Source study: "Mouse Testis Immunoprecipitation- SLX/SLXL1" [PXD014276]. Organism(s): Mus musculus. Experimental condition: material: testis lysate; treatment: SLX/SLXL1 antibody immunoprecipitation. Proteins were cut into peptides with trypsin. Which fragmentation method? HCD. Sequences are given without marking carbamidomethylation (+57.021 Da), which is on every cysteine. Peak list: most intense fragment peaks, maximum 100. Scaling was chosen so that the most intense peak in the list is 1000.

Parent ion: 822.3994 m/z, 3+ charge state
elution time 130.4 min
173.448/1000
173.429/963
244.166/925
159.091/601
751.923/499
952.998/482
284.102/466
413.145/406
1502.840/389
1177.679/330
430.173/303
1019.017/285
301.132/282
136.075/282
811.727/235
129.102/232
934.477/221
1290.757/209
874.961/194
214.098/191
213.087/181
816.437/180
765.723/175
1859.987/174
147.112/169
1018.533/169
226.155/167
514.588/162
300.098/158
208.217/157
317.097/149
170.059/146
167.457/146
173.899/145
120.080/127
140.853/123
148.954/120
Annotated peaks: 147.112 = y1, 244.166 = y2, 1177.679 = y10, 1290.757 = y11, 1502.840 = y13, 751.923 = y13²⁺, 816.437 = y14²⁺, 952.998 = y17²⁺, 301.132 = b2, 430.173 = b3, 129.102 = y1-H2O, 226.155 = y2-H2O, 284.102 = b2-NH3, 413.145 = b3-NH3, 213.087 = internal PD, 120.080 = immonium F, 136.075 = immonium Y, 159.091 = immonium W
Putative peptide: WNEMGTDEPDLSLFRPVYAPK (90%)
Chemical formula: C112H165N27O34S
Monoisotopic mass: 2464.1733 Da
Explained intensity: 56%
Bonds covered: 9 of 20
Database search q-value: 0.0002
From protein: TBC1 domain family, member 19 (Tbc1d19, Q8VDV7)
Location: 136-156
Protein's organism: Mus musculus
Precursor neutral mass: 2464.176 Da